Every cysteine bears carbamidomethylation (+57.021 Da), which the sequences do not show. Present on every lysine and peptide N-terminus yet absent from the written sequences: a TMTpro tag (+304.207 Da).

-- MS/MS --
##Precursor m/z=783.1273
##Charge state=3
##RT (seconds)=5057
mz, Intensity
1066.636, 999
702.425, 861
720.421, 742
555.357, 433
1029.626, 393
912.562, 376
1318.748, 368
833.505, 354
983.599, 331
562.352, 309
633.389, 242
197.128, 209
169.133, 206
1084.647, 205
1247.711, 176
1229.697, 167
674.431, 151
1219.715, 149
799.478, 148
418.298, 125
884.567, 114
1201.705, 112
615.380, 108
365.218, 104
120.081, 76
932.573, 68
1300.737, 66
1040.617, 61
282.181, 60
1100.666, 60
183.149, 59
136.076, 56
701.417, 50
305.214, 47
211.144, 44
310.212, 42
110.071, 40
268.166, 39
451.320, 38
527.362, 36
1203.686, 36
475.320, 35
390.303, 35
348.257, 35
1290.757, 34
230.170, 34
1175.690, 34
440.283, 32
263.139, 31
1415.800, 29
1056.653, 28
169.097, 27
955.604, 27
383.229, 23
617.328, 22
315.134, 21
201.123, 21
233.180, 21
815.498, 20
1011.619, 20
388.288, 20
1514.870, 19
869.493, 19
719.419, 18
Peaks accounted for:
451.320,y1 +K
562.352,y2 +E(-18.01)
633.389,y3 +A
720.421,y4 +S
833.505,y5 +I
932.573,y6 +V
1029.626,y7 +P
1100.666,y8 +A
418.298,b1 +I
555.357,b2 +H
702.425,b3 +F
799.478,b4 +P
912.562,b5 +L
983.599,b6 +A
1084.647,b7 +T
1247.711,b8 +Y
1318.748,b9 +A
1415.800,b10 +P
1514.870,b11 +V
615.380,y3-H2O
815.498,y5-H2O
1011.619,y7-H2O
1066.636,b7-H2O
1229.697,b8-H2O
1300.737,b9-H2O
390.303,a1
527.362,a2
674.431,a3
884.567,a5
955.604,a6
1056.653,a7
1219.715,a8
1290.757,a9
169.097,int AP
169.133,int PV-CO
183.149,int PL-CO
197.128,int PV
201.123,int IS
211.144,int PL
268.166,int APV
282.181,int PLA
310.212,int PVI
383.229,int PLAT
617.328,int PLATYA
110.071,imm(H)
120.081,imm(F)
136.076,imm(Y)
305.214,cleaved tag
Candidate peptides: {"IHFPLATYAPVISAE(-18.01)K": "90%"}
Modified residues: dehydration on E15 | Elemental formula: C100[13C]14H177N21[15N]4O27 | Calculated monoisotopic mass: 2346.3597 Da | Mass error: +0.2 ppm | Bond coverage: 15 of 15 | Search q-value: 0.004 | Measured neutral mass: 2346.360 Da | Residues the ladder does not order: none

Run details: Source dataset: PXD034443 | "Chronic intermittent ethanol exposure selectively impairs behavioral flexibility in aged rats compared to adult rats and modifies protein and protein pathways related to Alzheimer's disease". Organism of origin: Rattus norvegicus. Sample details: material: hippocampus; time: aged (70 weeks old at start); tmt mix: ethanol gavage and water gavage rats; fraction: 2. The proteins had been digested by trypsin. The instrument used was Q Exactive HF.